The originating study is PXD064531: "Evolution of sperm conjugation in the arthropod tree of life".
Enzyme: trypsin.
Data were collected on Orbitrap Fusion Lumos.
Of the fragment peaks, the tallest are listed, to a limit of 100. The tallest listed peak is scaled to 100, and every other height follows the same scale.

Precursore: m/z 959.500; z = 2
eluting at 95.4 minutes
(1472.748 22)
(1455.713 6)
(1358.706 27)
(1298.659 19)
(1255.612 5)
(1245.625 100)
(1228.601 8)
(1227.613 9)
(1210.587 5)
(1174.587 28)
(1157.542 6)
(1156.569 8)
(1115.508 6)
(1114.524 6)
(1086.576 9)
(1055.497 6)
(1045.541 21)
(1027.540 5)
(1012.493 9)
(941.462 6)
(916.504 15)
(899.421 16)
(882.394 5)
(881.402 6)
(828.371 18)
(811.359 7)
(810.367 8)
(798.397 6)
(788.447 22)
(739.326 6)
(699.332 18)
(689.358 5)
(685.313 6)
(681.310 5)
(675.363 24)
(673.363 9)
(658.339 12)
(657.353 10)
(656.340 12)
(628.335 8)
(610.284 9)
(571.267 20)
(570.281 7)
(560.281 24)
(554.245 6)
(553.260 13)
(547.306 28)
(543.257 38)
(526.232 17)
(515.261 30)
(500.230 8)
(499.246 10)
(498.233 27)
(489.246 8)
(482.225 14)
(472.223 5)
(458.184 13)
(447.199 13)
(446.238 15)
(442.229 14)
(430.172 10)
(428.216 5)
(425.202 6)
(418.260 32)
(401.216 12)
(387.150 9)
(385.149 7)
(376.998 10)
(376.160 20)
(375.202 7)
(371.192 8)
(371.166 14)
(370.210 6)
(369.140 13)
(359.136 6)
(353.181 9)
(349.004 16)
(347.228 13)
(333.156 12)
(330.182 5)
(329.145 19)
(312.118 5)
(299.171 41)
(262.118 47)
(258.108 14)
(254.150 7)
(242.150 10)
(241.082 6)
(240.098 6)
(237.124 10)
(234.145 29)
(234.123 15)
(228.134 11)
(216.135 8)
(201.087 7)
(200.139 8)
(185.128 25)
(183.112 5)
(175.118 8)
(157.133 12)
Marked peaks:
234.15	y2
347.23	y3
418.26	y4
547.31	y5
675.36	y6
788.45	y7
916.50	y8
1045.54	y9
1174.59	y10
1245.63	y11
1358.71	y12
1472.75	y13
185.13	b2
299.17	b3
446.24	b4
560.28	b5
673.36	b6
216.14	y2-H2O
657.35	y6-H2O
658.34	y6-NH3
1027.54	y9-H2O
1156.57	y10-H2O
1227.61	y11-H2O
1228.60	y11-NH3
1455.71	y13-NH3
543.26	b5-NH3
656.34	b6-NH3
157.13	a2
200.14	NI-CO internal
201.09	AE internal
228.13	NI internal
234.12	NF-CO internal
240.10	EQ-H2O internal
242.15	QL internal
258.11	EQ internal
262.12	NF internal
329.15	QEA internal
333.16	ANF internal
353.18	EQL-H2O internal
369.14	EEQ-H2O internal
371.19	EQL internal
375.20	FNI internal
376.16	NFN internal
387.15	EEQ internal
442.23	LQEA internal
447.20	ANFN internal
458.18	AEEQ internal
489.25	NFNI internal
499.25	EQLQ internal
500.23	EEQL internal
Peptide: IANFNIAEEQLQEAISK 99%
Modified residues: none
Monoisotopic mass: 1916.9844 Da
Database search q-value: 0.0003
Protein: Superoxide dismutase (g.24688, A0A1B6FT12)
Position in protein: 55-71
Neutral mass: 1916.985 Da
Peptide ends: one end was not made by the enzyme